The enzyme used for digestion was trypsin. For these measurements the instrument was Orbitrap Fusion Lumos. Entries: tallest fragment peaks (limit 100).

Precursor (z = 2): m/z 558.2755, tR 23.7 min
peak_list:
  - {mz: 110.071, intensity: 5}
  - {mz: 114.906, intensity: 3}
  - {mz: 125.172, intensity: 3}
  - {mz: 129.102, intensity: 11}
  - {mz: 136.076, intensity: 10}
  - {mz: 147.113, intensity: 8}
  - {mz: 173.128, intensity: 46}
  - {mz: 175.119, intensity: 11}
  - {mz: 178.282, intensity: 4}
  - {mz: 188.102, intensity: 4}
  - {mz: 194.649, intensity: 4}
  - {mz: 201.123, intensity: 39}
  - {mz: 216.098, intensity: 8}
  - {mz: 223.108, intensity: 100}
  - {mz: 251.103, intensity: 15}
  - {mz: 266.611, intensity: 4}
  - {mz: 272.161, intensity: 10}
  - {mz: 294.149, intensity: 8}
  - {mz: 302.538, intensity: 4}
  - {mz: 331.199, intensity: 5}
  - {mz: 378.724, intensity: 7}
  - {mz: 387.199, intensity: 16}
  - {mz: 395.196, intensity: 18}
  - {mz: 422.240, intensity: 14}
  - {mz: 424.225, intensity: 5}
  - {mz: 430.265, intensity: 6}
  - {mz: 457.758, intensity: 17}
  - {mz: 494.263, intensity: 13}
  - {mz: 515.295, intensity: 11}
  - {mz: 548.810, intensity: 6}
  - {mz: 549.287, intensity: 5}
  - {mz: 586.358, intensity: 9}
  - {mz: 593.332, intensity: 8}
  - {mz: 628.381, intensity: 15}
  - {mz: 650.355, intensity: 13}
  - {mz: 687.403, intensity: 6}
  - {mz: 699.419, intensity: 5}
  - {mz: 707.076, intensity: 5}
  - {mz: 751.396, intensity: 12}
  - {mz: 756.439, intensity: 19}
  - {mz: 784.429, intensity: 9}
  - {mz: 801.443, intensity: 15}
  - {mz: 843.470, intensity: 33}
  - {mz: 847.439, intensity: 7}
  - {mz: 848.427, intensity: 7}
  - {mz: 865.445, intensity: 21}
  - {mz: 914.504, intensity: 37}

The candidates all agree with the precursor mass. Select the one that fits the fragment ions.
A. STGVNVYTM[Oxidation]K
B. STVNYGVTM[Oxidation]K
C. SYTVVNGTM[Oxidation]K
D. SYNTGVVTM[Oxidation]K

Option D, SYNTGVVTM[Oxidation]K.

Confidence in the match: very high
Ions assigned: 129.10 (y1-H2O); 136.08 (imm. Y); 147.11 (y1); 223.11 (a2); 251.10 (b2); 294.15 (y2); 331.20 (y3-CH4SO); 395.20 (y3); 424.23 (y8-H2O²⁺); 430.27 (y4-CH4SO); 494.26 (y4); 586.36 (y6-CH4SO); 593.33 (y5); 650.36 (y6); 687.40 (y7-CH4SO); 751.40 (y7); 801.44 (y8-CH4SO); 847.44 (y8-H2O); 848.43 (y8-NH3); 865.45 (y8)